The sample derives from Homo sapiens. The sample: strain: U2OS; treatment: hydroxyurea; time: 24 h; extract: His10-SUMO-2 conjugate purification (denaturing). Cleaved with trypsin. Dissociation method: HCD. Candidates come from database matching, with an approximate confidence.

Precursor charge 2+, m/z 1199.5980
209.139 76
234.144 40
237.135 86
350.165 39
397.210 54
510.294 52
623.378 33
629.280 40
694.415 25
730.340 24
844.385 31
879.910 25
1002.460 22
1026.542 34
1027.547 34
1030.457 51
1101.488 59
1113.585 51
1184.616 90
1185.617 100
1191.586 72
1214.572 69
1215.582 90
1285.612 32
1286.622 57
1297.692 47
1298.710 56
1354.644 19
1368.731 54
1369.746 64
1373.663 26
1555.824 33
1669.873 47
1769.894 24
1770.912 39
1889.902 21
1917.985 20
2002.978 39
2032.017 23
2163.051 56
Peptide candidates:
  HVMNFTNWAIASGSSTALLYSK (high)
Modified residues: none | Precursor mass error: +1.1 ppm | Backbone bonds with an ion: 14 of 21 | From protein: E3 ubiquitin-protein ligase TRIM33 (TRIM33, Q9UPN9) | Protein positions: 411-432 | Species: Homo sapiens | Measured neutral mass: 2397.181 Da | Order not fixed by the main ion series: H1-V2, M3-F5, G13-T16, S21-K22
Assignments: 209.14 a2, 234.14 y2, 237.14 b2, 350.17 b3-H2O, 397.21 y3, 510.29 y4, 623.38 y5, 629.28 b5, 694.42 y6, 730.34 b6, 844.39 b7, 879.91 b17-NH3^2, 1002.46 a8, 1026.54 y10, 1027.55 y10 isotope, 1030.46 b8, 1101.49 b9, 1113.59 y11, 1184.62 y12, 1185.62 y12 isotope, 1214.57 b10, 1215.58 b10 isotope, 1285.61 b11, 1297.69 y13, 1354.64 b12-H2O, 1368.73 y14, 1769.89 y17